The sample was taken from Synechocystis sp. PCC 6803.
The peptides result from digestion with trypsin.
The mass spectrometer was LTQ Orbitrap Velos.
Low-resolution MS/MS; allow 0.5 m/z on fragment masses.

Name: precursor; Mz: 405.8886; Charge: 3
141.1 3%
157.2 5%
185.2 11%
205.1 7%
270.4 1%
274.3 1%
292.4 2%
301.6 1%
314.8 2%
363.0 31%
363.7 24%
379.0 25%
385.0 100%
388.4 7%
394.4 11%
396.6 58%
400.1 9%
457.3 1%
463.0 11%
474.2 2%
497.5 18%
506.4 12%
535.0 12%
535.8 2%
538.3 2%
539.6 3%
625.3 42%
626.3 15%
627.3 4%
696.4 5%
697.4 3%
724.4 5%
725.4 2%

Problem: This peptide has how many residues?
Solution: Number of residues: 12.

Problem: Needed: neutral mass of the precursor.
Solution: The expression (m/z − 1.00728) × 3 evaluates to 1214.644 Da.

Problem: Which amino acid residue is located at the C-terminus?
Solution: That is lysine (K).

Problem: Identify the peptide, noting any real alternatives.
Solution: M(ox)GSSIPGIRPGK, 0.99

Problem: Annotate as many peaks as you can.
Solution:
205.1  b2
363.0  y7^2
379.0  b4
400.1  p-H2O^3
463.0  y9^2
474.2  b5-H2O
506.4  y10^2
535.0  y11^2
724.4  y7
725.4  y7 13C

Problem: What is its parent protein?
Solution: Protein translocase subunit SecY (secY, P77964), residues 353 to 364.

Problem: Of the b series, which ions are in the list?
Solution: b2 and b4.